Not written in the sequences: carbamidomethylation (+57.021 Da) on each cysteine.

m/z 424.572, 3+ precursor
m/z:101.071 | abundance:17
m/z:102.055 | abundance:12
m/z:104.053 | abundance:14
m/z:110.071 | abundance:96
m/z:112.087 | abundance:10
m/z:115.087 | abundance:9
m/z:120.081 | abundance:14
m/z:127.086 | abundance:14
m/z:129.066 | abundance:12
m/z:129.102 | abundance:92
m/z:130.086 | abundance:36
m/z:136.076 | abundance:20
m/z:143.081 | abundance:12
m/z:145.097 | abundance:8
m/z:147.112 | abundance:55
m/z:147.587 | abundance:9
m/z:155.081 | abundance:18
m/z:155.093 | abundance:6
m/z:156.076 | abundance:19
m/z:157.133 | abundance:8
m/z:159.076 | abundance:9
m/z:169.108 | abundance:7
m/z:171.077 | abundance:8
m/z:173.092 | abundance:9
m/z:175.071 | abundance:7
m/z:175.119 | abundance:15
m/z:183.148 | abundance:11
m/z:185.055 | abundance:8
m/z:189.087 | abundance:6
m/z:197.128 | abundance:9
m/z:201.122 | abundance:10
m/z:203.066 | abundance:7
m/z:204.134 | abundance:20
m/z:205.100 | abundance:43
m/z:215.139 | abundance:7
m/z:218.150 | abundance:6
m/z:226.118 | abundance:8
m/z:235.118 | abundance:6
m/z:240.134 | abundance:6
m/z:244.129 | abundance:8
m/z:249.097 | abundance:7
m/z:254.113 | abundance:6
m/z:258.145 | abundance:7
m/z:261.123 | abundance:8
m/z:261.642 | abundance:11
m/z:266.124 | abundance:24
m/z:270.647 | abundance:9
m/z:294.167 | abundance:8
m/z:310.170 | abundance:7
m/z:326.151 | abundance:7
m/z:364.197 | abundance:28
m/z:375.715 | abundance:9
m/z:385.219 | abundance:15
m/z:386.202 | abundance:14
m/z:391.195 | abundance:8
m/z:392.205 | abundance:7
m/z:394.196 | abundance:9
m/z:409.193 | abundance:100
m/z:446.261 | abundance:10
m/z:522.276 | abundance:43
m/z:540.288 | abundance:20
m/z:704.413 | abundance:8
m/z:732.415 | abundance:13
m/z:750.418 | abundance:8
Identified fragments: 147.11 = y1 | 540.29 = y4 | 270.65 = y4++ | 750.42 = y6 | 375.72 = y6++ | 294.17 = b2 | 147.59 = b2++ | 409.19 = b3 | 205.10 = b3++ | 522.28 = b4 | 261.64 = b4++ | 310.17 = b5++ | 732.42 = b6 | 129.10 = y1-H2O | 130.09 = y1-NH3 | 258.15 = y2-NH3 | 385.22 = y3-H2O | 386.20 = y3-NH3 | 704.41 = a6 | 266.12 = internal HQ | 101.07 = immonium Q | 110.07 = immonium H | 112.09 = immonium R-NH3
Top hit: RHDLPLHQQK (confident)
Molecular formula: C55H90N20O15
Matched intensity: 61%
Observed mass: 1270.694 Da
Stretches of unproven order: R1-H2, H7-Q9

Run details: The proteins underwent trypsin digestion. The spectra come from Q Exactive, and fragmentation was by HCD.